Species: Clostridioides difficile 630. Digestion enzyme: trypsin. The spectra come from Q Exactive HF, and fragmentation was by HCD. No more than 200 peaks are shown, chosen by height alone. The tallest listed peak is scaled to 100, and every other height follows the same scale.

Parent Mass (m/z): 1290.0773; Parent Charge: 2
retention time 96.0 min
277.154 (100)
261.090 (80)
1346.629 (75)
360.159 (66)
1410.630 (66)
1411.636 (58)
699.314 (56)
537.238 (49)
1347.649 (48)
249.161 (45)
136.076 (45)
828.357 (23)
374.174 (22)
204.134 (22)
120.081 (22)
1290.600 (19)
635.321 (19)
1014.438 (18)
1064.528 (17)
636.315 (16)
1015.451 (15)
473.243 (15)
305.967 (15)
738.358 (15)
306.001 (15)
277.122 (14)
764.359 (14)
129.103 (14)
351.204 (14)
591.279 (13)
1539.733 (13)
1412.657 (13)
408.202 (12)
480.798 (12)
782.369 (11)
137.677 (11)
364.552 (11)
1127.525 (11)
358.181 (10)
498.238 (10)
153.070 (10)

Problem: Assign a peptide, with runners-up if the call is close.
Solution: {"YLMEVFEEQPADLWESNM(ox)FGK": "99%"}

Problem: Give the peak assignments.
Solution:
- F immonium, 120.081
- y1-H2O, 129.103
- Y immonium, 136.076
- y2, 204.134
- a2, 249.161
- int. ME, 261.090
- b2, 277.154
- y3, 351.204
- int. MEV, 360.159
- int. LME, 374.174
- b3, 408.202
- int. LMEV, 473.243
- y4, 498.238
- b4, 537.238
- b5, 636.315
- y6, 699.314
- y7-CH4SO, 764.359
- y7, 828.357
- y8, 1014.438
- y9, 1127.525
- y12, 1410.630
- y12 isotope, 1411.636

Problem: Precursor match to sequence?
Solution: Error in ppm: +0.2 (calculated m/z 1290.0771).

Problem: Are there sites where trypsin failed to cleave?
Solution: Zero.